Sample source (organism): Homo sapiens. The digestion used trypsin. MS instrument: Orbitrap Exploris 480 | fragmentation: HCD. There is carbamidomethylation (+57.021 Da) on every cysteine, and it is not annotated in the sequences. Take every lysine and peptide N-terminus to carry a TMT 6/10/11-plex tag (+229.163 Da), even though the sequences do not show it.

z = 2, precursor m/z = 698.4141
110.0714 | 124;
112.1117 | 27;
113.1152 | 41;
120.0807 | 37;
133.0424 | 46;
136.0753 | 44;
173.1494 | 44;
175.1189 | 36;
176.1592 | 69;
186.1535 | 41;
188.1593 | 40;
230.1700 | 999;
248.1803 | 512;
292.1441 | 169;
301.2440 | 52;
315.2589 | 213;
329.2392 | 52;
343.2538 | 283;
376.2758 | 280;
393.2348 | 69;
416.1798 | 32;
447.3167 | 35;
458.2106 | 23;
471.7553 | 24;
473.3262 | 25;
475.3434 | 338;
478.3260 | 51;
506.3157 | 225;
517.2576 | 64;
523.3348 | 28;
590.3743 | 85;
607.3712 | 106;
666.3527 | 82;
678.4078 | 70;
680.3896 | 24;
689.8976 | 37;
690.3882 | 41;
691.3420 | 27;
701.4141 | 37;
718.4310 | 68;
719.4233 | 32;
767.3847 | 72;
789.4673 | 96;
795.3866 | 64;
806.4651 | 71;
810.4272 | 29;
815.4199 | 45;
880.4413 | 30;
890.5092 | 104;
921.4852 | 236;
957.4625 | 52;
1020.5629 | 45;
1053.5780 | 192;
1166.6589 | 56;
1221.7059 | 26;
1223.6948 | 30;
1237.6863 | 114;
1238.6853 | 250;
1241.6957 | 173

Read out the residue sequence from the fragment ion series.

In neutral form, the 2+ precursor at m/z 698.4141 has a mass of 1394.814 Da.

y ladder, read from the C-terminal end, beginning with water plus a proton (19.018):
y1 376.2758: +357.2580 = K(+229.16)
y2 475.3434: +99.0676 = V
y3 590.3743: +115.0309 = D
y4 718.4310: +128.0567 = Q
y5 789.4673: +71.0363 = A
y6 890.5092: +101.0419 = T
y7 1053.5780: +163.0688 = Y
Delta mass, final y ion to intact peptide (MH+): 342.24 = L/I with the terminal +229.16

b series, N-terminal residue first, counted from a proton (1.007):
b1 343.2538: +342.2465 = L/I with the terminal +229.16
b2 506.3157: +163.0619 = Y
b3 607.3712: +101.0555 = T
b4 678.4078: +71.0366 = A
b5 806.4651: +128.0573 = Q
b6 921.4852: +115.0201 = D
b7 1020.5629: +99.0777 = V
Spacing between the final b ion and MH+ minus water: 357.25 = K(+229.16)

The spectrum matches IYTAQDVK, whose calculated mass is 1394.818 Da. Telling L from I takes more than these masses.

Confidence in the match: very strong
Annotated peaks: 376.2758 = y1 +K, 475.3434 = y2 +V, 590.3743 = y3 +D, 718.4310 = y4 +Q, 789.4673 = y5 +A, 890.5092 = y6 +T, 1053.5780 = y7 +Y, 343.2538 = b1 +I, 506.3157 = b2 +Y, 607.3712 = b3 +T, 678.4078 = b4 +A, 806.4651 = b5 +Q, 921.4852 = b6 +D, 1020.5629 = b7 +V, 701.4141 = y4-NH3, 315.2589 = a1, 478.3260 = a2, 689.8976 = parent-NH3++, 416.1798 = internal-TAQD, 136.0753 = imm Y, 230.1700 = whole tag